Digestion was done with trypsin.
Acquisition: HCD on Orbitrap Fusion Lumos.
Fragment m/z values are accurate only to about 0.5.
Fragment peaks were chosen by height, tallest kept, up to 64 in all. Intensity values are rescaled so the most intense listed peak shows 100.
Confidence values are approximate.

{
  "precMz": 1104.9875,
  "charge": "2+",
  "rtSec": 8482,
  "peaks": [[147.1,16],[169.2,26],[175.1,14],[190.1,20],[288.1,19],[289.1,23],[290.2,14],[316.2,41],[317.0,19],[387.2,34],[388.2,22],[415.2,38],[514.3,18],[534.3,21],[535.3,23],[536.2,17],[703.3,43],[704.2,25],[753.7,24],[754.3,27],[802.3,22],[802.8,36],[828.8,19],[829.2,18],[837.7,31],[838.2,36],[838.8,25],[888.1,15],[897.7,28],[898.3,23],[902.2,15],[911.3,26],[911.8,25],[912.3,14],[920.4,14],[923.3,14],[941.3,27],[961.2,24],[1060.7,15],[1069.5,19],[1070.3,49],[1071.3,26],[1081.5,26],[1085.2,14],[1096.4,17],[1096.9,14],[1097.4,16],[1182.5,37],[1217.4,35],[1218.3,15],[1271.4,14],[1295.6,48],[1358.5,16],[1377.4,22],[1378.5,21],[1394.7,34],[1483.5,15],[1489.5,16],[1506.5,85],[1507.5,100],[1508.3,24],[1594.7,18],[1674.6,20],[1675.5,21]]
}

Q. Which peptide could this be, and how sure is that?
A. NSDSFDKFEFC(cam)EPAFVVGN [0.90]

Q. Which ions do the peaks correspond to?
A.
1506.5: b12
1070.3: b9
703.3: y7
838.2: b14(2+)
1217.4: b10
941.3: b8
1071.3: b9 13C
911.3: b15(2+)
704.2: y7 13C
753.7: b12(2+)
535.3: y5
289.1: y3
802.3: b13(2+)
1377.4: b11
1378.5: b11 13C
1675.5: b14 13C
1674.6: b14
190.1: y2
317.0: b3
1489.5: b12-NH3
1218.3: b10 13C
923.3: b8-H2O